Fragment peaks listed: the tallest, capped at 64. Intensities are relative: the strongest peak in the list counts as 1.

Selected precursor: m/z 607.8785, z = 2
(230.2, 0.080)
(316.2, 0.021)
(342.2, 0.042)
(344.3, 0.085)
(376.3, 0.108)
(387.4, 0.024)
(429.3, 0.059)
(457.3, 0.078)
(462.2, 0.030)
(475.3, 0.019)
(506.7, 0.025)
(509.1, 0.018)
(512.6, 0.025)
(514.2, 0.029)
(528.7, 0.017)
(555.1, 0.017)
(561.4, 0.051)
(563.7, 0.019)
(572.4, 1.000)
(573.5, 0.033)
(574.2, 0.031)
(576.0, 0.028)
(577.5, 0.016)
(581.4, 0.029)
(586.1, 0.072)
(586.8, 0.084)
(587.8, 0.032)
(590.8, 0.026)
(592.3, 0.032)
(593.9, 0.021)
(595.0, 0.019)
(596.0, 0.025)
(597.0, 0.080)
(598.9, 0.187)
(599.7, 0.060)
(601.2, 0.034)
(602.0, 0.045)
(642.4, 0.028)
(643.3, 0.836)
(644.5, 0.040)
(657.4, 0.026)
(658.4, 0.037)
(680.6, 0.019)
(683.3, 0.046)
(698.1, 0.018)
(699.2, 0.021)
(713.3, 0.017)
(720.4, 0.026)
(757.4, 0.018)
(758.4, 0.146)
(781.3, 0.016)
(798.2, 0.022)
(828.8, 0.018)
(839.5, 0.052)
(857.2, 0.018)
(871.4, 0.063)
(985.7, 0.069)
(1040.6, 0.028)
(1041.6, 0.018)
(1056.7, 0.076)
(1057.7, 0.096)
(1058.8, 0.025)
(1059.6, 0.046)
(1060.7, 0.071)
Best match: (+229.16)-NIDAPVK(+229.16) 0.99
Modified residues: a TMT 6/10/11-plex tag on the N-terminus and a TMT 6/10/11-plex tag on K7
Chemical formula: C49[13C]8H97N11[15N]2O15
Monoisotopic mass: 1213.7436 Da
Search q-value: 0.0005
Organism: Paratrimastix pyriformis
Order taken from the database: D3-P5
Fragment assignments: 376.3 is y_1, 475.3 is y_2, 758.4 is y_5, 344.3 is b_1, 839.5 is b_6, 316.2 is a_1, 429.3 is a_2, 572.4 is y_3 or b_3, 643.3 is y_4 or b_4, 598.9 is p-H2O²⁺

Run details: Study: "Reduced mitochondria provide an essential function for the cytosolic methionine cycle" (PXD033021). The biological material was derived from Paratrimastix pyriformis. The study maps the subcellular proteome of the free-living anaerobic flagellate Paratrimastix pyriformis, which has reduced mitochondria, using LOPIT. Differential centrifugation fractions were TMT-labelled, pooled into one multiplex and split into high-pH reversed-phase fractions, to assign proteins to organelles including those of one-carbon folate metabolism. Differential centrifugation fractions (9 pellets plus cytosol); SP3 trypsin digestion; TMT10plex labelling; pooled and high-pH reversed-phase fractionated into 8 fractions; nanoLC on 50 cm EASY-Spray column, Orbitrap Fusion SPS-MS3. Recorded for this sample: material: cells; tmt channels: differential centrifugation subcellular fractions (LOPIT). Digest: trypsin. The mass spectrometer used was Orbitrap Fusion, with CID as the fragmentation method. Fragments were measured at unit resolution, so match them within 0.5 m/z.